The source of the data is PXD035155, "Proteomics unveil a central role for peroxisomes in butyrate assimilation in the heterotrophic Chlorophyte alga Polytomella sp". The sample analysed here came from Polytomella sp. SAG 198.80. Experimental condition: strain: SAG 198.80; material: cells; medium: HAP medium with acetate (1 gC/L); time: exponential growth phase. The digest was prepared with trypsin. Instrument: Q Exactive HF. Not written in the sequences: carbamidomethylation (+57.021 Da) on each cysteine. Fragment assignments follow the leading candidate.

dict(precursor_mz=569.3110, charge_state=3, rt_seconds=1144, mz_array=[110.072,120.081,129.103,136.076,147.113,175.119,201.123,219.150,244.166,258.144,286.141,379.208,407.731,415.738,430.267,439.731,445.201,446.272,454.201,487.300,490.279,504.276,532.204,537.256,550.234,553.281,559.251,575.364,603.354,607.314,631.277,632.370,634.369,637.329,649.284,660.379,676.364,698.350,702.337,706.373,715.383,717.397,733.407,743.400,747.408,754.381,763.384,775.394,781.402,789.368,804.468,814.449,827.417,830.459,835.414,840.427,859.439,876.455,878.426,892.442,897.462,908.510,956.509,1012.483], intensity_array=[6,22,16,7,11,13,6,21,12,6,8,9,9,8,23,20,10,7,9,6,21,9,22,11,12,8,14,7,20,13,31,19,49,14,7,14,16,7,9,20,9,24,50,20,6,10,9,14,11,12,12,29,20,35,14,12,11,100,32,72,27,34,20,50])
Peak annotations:
| m/z | ion |
|---|---|
| 147.113 | y1 +K |
| 430.267 | y4 +PSV |
| 632.370 | y6 +TT |
| 733.407 | y7 +T |
| 830.459 | y8 +P |
| 415.738 | y8++ |
| 775.394 | y15++ |
| 490.279 | b4 |
| 603.354 | b5 +L |
| 660.379 | b6 +G |
| 876.455 | b8 +TD |
| 129.103 | y1-H2O |
| 859.439 | b8-NH3 |
| 575.364 | a5 |
| 258.144 | internal SLG |
| 286.141 | internal TPS |
| 120.081 | imm(F) |
Best match: RFVSLGTDPTTTPSVK, probability 99%
Formula: C75H124N20O25 | Calculated monoisotopic mass: 1704.9046 Da | Mass error: +3.8 ppm | Intensity explained: 32% | Backbone bonds with an ion: 9 of 15 | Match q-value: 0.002 | Protein: VHS domain-containing protein (PPAR00522_LOCUS4431, A0A7S0YBW1) | Residues: 107-122 | Residues whose order the peaks leave open: F2-S4, T7-D8, P13-V15